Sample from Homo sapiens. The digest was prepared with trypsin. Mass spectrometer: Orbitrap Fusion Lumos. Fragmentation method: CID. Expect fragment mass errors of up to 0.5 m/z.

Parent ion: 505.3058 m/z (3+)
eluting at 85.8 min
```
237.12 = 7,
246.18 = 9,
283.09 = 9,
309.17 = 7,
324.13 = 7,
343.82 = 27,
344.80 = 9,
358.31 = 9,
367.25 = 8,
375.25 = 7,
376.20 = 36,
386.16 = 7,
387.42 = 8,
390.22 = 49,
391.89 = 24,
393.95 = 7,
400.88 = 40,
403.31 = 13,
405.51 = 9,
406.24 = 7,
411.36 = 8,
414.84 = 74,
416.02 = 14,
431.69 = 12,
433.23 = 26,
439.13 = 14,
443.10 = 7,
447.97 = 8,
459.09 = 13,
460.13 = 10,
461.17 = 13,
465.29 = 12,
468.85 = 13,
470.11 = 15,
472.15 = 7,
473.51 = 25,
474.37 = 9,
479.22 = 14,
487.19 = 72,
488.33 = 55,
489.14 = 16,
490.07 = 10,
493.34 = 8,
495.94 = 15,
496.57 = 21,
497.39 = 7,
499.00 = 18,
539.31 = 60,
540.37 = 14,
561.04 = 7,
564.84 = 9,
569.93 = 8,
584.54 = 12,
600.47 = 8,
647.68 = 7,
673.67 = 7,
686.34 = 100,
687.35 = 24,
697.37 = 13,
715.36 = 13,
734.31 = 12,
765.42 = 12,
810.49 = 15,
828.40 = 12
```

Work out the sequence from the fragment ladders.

With a charge of 3+, the precursor at m/z 505.3058 amounts to 1512.896 Da as a neutral molecule.

The y ions, taken from the C-terminus, build up from water plus a proton (19.018):
y1 376.20: +357.18 = K(+229.16)
y2 539.31: +163.11 = Y
y3 686.34: +147.03 = F
From the last y ion to the whole peptide (MH+): 827.56 = a gap of unknown composition

b series, N-terminal end first, starting from the mass of a proton (1.007):
b? 600.47: +599.46 = a gap of unknown composition
b? 715.36: +114.89 = D
b? 828.40: +113.04 = L/I
From the last b ion up to MH+ less water: 667.49 = a gap of unknown composition

Result: [599.46 Da]DLFYK[+229.1629], incomplete where a mass is shown. L stands for leucine or isoleucine, which have the same mass.

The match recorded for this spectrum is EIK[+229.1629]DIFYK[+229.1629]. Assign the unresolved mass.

Gap 599.46 -> EIK[+229.1629] (599.385)
Total: 1512.896 Da calculated, 1512.896 Da from the precursor.

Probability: 0.95
Ion assignments: 343.82 is y3^2, 358.31 is b4^2 or y1-H2O, 376.20 is y1, 414.84 is b5^2, 539.31 is y2, 540.37 is y2 iso1, 569.93 is b7^2, 600.47 is b3, 686.34 is y3, 687.35 is y3 iso1, 715.36 is b4, 828.40 is b5